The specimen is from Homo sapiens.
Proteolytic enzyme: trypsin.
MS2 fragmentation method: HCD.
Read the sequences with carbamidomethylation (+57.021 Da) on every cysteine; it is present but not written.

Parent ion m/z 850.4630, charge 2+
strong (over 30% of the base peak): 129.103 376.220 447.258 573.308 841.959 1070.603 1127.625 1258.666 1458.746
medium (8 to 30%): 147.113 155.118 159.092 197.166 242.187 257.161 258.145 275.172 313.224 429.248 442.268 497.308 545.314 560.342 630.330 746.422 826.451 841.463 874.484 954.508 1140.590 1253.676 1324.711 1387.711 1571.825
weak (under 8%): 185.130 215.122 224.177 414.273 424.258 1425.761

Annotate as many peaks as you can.
147.113 is y1 +K, 275.172 is y2 +Q, 376.220 is y3 +T, 447.258 is y4 +A, 560.342 is y5 +L, 746.422 is y6 +W, 874.484 is y7 +Q, 1070.603 is y9 +PV, 1127.625 is y10 +G, 1258.666 is y11 +M, 1387.711 is y12 +E, 1458.746 is y13 +A, 1571.825 is y14 +I, 242.187 is b2 +KI, 313.224 is b3 +A, 442.268 is b4 +E, 573.308 is b5 +M, 630.330 is b6 +G, 826.451 is b8 +PV, 954.508 is b9 +Q, 1140.590 is b10 +W, 1253.676 is b11 +L, 1324.711 is b12 +A, 1425.761 is b13 +T, 129.103 is y1-H2O, 257.161 is y2-H2O, 258.145 is y2-NH3, 429.248 is y4-H2O, 224.177 is b2-H2O, 424.258 is b4-H2O, 414.273 is a4, 545.314 is a5, 841.463 is parent-H2O^2+, 841.959 is parent-NH3^2+, 185.130 is int. IA, 159.092 is immonium W

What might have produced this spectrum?
KIAEMGPVQWLATQK - near certain

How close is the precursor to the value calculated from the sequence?
Against the calculated m/z of 850.4636, the error is -0.7 ppm.

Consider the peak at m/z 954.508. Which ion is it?
The annotation at m/z 954.508 is b9, which stands for the first 9 residues (KIAEMGPVQ), charge 1+.